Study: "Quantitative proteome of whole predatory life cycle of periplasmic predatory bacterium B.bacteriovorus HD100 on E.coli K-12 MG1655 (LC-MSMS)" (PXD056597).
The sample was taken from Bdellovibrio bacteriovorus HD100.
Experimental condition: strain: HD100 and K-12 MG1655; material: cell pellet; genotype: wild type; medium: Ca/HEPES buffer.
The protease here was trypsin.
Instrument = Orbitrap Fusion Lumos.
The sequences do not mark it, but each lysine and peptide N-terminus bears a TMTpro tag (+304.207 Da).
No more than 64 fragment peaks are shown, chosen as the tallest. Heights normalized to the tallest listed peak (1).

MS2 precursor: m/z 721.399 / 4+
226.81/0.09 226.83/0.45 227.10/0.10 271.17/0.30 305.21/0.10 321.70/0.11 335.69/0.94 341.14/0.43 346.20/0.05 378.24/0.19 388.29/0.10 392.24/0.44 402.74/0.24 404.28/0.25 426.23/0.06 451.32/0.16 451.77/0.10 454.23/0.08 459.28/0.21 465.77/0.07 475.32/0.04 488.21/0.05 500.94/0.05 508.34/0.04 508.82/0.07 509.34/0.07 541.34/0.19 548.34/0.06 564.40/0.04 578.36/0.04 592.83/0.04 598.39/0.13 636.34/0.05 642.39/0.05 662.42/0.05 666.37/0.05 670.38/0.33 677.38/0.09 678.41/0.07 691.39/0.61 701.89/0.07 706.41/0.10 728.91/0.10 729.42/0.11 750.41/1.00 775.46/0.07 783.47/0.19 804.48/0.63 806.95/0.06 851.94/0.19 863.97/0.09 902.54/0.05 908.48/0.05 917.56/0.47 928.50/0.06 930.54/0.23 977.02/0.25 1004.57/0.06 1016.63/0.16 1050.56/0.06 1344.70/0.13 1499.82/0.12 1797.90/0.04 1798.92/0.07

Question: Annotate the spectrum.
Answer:
* 451.32 = y1 +K
* 592.83 = y7++
* 666.37 = y8++ +F
* 701.89 = y9++ +A
* 1499.82 = y10 +P
* 750.41 = y10++
* 806.95 = y11++ +I
* 863.97 = y12++ +N
* 928.50 = y13++ +E
* 977.02 = y14++ +P
* 1050.56 = y15++ +F
* 404.28 = b1 +V
* 541.34 = b2 +H
* 271.17 = b2++
* 670.38 = b3 +E
* 335.69 = b3++
* 783.47 = b4 +I
* 392.24 = b4++
* 930.54 = b5 +F
* 465.77 = b5++
* 677.38 = y3-H2O
* 642.39 = a3
* 902.54 = a5
* 227.10 = internal-PE
* 341.14 = internal-PEN
* 454.23 = internal-PENI
* 488.21 = internal-FPEN
* 305.21 = tag ion

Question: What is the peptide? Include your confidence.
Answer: VHEIFPENIPAFVSFRDEK, 99%